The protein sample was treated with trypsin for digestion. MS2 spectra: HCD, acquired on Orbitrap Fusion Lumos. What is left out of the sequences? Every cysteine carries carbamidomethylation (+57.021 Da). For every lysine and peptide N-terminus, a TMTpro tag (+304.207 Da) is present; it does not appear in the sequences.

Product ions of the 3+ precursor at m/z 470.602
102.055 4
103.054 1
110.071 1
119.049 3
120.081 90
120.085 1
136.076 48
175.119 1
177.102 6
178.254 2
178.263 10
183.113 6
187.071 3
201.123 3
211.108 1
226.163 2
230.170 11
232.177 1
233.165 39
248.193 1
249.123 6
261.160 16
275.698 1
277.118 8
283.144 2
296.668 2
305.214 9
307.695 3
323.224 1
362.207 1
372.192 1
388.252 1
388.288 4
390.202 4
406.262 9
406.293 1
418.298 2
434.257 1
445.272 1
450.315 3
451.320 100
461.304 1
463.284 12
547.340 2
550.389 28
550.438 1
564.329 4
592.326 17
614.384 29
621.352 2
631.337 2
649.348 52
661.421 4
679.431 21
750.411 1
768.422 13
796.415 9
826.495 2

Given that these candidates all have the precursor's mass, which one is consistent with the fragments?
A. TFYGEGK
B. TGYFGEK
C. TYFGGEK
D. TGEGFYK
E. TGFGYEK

Candidate D. Matched fragment ions of the b and y series: 3 for A, 4 for B, 3 for C, 9 for D and 4 for E.

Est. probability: 99%
Fragment annotation: 102.055 (imm. E); 120.081 (imm. F); 136.076 (imm. Y); 187.071 (int GE); 226.163 (y1(2+)); 305.214 (intact tag); 307.695 (y2(2+)); 406.262 (b1); 445.272 (b2-18); 451.320 (y1); 463.284 (b2); 564.329 (a3); 592.326 (b3); 614.384 (y2); 621.352 (a4); 631.337 (b4-18); 649.348 (b4); 768.422 (a5); 796.415 (b5)